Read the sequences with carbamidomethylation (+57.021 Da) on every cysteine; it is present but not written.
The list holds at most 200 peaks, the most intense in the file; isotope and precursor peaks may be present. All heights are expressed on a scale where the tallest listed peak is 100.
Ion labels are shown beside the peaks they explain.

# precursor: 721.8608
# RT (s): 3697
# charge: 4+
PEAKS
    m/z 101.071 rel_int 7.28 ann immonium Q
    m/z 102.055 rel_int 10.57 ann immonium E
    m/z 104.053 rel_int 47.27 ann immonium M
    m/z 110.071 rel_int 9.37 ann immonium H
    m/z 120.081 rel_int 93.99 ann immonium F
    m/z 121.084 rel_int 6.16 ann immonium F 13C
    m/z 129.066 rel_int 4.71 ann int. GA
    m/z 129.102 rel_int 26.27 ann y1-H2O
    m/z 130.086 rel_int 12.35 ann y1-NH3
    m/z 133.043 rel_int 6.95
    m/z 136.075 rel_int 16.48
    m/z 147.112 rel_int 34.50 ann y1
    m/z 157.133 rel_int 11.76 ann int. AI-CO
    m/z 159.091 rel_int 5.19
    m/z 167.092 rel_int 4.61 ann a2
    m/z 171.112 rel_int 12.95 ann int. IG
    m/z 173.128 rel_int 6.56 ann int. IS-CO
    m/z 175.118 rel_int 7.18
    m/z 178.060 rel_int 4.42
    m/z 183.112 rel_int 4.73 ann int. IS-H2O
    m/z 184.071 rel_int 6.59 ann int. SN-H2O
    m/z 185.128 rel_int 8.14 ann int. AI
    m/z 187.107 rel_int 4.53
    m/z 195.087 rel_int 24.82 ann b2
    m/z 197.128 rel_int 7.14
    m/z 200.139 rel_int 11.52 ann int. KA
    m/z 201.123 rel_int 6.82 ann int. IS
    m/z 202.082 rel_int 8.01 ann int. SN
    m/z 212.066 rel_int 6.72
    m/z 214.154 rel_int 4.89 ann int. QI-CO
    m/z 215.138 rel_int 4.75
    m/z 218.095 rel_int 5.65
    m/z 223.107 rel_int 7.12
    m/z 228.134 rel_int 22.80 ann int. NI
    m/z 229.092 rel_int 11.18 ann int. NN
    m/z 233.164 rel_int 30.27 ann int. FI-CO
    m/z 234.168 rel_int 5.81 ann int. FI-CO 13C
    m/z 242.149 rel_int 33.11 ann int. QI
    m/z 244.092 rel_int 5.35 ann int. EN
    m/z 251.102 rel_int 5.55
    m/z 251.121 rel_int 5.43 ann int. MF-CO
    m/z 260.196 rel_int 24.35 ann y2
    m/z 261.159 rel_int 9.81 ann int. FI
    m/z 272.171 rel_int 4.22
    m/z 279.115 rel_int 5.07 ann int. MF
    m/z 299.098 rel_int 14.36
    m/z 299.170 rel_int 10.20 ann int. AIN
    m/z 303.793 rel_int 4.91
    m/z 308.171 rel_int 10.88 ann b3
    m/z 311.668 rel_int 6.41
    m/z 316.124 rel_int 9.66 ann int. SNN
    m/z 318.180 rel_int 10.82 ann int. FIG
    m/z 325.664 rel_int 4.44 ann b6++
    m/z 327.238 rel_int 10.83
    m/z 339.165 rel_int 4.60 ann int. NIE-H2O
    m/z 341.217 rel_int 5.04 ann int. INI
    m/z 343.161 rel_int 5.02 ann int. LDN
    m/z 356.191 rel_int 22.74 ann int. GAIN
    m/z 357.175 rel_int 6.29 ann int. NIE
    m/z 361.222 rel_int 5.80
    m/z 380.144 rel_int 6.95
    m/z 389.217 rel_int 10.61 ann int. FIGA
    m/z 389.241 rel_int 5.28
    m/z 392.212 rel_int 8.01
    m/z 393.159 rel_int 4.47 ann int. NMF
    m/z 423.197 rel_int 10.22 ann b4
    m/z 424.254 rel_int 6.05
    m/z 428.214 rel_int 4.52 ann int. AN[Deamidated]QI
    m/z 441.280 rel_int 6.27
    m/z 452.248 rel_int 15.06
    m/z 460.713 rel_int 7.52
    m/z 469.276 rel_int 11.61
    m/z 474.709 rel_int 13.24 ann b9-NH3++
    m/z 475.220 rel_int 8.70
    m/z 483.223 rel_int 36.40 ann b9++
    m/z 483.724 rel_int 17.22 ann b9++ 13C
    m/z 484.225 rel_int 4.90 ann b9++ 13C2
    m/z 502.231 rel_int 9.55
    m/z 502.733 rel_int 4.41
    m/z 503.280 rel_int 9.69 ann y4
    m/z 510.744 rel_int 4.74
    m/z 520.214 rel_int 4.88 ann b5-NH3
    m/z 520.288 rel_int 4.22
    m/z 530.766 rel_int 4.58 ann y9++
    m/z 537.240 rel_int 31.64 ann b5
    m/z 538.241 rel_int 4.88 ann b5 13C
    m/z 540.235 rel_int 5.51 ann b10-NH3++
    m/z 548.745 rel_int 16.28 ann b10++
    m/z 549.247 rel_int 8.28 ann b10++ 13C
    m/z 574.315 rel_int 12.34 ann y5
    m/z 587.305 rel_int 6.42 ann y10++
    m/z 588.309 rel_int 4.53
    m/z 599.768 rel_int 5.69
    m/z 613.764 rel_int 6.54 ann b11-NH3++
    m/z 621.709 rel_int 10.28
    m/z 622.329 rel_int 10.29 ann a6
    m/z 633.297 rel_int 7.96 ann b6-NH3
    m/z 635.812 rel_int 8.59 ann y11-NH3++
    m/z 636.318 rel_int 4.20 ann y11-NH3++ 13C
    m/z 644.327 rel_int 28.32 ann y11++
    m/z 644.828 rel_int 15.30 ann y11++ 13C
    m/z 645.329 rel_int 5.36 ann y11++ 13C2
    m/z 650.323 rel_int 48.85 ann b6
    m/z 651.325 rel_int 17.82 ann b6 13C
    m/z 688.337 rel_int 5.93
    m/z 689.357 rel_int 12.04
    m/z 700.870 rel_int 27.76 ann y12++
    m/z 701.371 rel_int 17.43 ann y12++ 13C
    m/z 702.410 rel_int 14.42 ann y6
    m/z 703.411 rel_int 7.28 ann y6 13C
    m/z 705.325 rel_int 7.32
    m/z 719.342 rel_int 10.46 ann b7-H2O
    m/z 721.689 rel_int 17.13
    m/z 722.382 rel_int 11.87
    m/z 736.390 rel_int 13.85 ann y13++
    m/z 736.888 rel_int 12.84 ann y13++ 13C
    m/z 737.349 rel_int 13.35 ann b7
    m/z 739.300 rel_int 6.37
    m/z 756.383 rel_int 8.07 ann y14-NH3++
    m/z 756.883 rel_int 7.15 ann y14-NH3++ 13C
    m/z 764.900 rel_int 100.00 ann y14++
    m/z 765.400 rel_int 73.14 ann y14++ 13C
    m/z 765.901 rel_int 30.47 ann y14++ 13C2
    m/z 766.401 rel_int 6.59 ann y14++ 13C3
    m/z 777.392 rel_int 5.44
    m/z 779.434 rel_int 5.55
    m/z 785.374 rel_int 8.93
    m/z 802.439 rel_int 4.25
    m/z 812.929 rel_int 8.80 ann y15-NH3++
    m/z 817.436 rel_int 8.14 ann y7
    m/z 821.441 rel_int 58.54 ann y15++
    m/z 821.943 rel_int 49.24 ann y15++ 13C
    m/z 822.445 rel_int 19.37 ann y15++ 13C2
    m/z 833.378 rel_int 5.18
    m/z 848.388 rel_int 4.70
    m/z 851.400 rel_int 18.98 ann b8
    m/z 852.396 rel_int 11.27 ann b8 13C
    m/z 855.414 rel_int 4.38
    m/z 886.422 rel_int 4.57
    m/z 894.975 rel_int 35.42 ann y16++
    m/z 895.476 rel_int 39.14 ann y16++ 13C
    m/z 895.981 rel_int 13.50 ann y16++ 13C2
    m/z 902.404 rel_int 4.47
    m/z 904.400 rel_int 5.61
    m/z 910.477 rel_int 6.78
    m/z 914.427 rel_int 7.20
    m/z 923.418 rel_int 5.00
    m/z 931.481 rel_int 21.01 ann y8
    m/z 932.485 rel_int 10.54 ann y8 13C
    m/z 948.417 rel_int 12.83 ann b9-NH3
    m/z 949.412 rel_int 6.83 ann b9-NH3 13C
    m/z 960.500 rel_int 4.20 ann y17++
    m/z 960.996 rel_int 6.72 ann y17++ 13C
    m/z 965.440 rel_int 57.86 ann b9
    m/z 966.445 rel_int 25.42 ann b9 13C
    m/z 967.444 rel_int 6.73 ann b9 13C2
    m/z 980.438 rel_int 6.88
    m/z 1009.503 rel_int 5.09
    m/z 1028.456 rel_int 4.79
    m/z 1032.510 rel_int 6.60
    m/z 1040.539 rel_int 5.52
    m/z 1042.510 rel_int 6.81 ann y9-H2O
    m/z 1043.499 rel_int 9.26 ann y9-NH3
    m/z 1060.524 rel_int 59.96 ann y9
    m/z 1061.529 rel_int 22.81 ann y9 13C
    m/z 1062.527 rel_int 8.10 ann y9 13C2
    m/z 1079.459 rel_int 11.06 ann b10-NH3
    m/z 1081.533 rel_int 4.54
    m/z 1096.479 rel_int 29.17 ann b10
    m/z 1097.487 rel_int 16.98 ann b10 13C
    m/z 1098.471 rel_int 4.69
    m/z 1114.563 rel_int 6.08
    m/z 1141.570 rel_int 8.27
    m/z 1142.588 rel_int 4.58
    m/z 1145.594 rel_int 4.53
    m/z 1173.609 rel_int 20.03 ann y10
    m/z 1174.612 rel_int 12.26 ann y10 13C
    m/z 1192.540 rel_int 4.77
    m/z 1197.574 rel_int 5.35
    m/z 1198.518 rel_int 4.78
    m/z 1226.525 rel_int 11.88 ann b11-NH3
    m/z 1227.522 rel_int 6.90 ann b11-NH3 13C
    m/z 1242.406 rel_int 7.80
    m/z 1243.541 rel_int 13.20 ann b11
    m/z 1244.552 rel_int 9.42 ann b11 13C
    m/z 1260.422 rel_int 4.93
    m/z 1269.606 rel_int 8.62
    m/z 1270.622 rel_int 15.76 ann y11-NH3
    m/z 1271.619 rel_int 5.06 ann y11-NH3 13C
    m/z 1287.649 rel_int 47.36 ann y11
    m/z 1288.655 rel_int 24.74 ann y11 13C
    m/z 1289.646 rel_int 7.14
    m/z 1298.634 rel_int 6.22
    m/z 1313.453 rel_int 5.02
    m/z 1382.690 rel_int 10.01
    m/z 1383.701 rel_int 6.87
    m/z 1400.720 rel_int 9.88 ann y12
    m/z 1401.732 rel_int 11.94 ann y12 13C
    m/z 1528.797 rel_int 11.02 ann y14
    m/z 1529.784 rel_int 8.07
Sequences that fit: {"GHLDNISNNMFIGAINIENDKAN[Deamidated]QIK": "60%", "GHLDNISNNMFIGAINIENDKANQ[Deamidated]IK": "40%"}
The doubt is over which residue is modified.

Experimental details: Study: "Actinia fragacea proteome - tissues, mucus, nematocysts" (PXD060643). The sample was obtained from Actinia fragacea. Recorded for this sample: material: nematocysts; extract: SDT buffer protein extract, trypsin digest. Digestion enzyme: trypsin. These spectra were measured on Q Exactive HF.